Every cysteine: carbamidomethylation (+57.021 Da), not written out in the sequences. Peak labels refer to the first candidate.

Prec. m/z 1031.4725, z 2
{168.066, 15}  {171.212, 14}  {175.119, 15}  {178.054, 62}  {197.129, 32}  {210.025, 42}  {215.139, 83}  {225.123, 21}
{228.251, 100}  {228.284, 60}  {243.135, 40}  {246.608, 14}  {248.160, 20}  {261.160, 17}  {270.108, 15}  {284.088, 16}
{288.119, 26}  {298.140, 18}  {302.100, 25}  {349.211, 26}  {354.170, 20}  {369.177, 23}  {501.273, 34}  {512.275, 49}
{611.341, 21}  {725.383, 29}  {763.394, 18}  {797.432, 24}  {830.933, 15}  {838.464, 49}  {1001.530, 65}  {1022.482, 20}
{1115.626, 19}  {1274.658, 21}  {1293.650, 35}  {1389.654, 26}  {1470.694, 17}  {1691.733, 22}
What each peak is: 215.14 -> a2+, 1001.53 -> y8+, 838.46 -> y7+, 512.28 -> y4+, 243.14 -> b2+, 501.27 -> y8++, 725.38 -> y6+, 349.21 -> y3+, 1389.65 -> y11+, 302.10 -> int(EGD), 225.12 -> b2-H2O+, 1274.66 -> y10+, 611.34 -> y5+, 1022.48 -> p-H2O++, 248.16 -> y2+, 354.17 -> b3-H2O+, 284.09 -> int(EGD-H2O)
First choice: EIEGDEDCLYLNVYTTK - 99%
Modified residues: only the fixed ones
Mass error: +2.7 ppm
Share of listed intensity explained: 48%
Backbone bonds with an ion: 10 of 16

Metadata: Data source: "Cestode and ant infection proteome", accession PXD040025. The material is from Temnothorax nylanderi. Peptides were produced with trypsin as the protease. Fragmentation was carried out by HCD, with Q Exactive HF as the instrument.